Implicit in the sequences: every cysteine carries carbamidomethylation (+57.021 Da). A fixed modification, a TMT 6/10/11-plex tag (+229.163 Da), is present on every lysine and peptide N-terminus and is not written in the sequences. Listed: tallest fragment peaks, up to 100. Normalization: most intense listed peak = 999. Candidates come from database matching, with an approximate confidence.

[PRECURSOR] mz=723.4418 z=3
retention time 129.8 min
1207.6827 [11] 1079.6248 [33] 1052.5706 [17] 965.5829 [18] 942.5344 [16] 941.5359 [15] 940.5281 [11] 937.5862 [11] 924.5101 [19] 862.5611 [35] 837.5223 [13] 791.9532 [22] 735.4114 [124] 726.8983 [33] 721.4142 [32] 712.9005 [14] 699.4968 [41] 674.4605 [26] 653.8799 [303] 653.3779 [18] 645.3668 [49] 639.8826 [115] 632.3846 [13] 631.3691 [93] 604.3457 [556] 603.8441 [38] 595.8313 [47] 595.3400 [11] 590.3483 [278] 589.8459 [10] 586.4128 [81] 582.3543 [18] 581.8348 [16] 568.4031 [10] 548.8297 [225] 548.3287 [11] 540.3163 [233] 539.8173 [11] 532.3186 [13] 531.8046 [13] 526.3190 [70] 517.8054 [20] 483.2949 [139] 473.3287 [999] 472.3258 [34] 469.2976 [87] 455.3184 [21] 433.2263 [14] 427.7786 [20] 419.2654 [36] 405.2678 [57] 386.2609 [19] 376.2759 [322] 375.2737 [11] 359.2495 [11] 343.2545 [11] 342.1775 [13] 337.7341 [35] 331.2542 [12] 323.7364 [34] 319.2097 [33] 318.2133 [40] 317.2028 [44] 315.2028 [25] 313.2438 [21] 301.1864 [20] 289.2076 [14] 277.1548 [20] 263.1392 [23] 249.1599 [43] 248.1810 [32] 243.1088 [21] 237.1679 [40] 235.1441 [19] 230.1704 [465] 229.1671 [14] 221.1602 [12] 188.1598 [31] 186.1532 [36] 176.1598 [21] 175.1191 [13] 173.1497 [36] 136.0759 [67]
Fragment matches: 136.0759 (imm(Y)); 230.1704 (cleaved tag); 235.1441 (internal VY-CO); 237.1679 (y2^2+); 243.1088 (internal QN); 249.1599 (internal YL-CO); 263.1392 (internal VY); 277.1548 (internal YL); 289.2076 (a1); 317.2028 (b1); 337.7341 (b2^2+); 342.1775 (internal NQV); 359.2495 (y1-NH3); 376.2759 (y1); 419.2654 (b3^2+); 455.3184 (y2-H2O); 473.3287 (y2); 483.2949 (b4^2+); 531.8046 (b5-NH3^2+); 540.3163 (b5^2+); 568.4031 (y3-H2O); 586.4128 (y3); 595.3400 (b6-H2O^2+); 595.8313 (b6-NH3^2+); 604.3457 (b6^2+); 645.3668 (b7-NH3^2+); 653.8799 (b7^2+); 674.4605 (b2); 699.4968 (y4); 726.8983 (b8-NH3^2+); 735.4114 (b8^2+); 791.9532 (b9^2+); 837.5223 (b3); 862.5611 (y5); 937.5862 (a4); 965.5829 (b4); 1079.6248 (b5); 1207.6827 (b6)
Suggested sequence: SKYQNQVYLLPK, probability 99%
Calculated monoisotopic mass: 2167.2974 Da | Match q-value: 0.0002

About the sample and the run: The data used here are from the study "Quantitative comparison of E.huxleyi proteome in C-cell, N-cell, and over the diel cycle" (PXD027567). The sample was obtained from Emiliania huxleyi. Proteins were cut into peptides with trypsin. Fragmentation was carried out by HCD, with Q Exactive HF as the instrument.